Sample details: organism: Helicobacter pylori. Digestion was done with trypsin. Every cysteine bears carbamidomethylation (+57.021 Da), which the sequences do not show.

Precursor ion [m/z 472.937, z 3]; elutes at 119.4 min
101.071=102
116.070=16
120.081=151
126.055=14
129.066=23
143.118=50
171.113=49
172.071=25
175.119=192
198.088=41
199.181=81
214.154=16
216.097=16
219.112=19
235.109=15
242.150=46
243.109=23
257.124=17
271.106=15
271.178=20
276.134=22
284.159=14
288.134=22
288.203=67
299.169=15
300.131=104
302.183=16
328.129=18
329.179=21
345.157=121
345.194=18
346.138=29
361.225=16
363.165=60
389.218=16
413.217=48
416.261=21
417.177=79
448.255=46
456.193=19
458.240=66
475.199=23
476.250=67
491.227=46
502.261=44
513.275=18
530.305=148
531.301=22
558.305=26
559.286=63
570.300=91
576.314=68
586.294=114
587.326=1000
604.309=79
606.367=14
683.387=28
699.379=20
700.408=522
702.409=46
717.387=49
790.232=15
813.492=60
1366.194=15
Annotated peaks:
  101.071 a1+
  120.081 Imm-F
  129.066 int. AG
  143.118 int. GI-CO
  171.113 int. GI
  172.071 int. GN
  175.119 y1+
  198.088 b2-H2O+
  214.154 int. QI-CO
  216.097 b2+
  219.112 int. FA
  235.109 int. SF
  242.150 int. QI
  243.109 int. NQ
  271.178 y2-NH3+
  276.134 int. FAG
  288.203 y2+
  300.131 int. GNQ
  345.157 b3-H2O+
  346.138 b3-NH3+
  363.165 b3+
  389.218 int. FAGI
  413.217 int. IGNQ
  416.261 y3+
  417.177 b4-NH3+
  491.227 b5+
  513.275 y4-NH3+
  530.305 y4+
  570.300 y5-NH3+
  576.314 a6+
  586.294 b6-H2O+
  587.326 y5+
  604.309 b6+
  683.387 y6-NH3+
  699.379 b7-H2O+
  700.408 y6+
  717.387 b7+
  813.492 y7+
Leading candidate: QSFAGIIIGNQIR (0.99)
Modified residues: none
Chemical formula: C63H105N19O18
Calculated monoisotopic mass: 1415.7885 Da
Explained intensity: 83%
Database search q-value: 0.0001
Observed mass: 1415.789 Da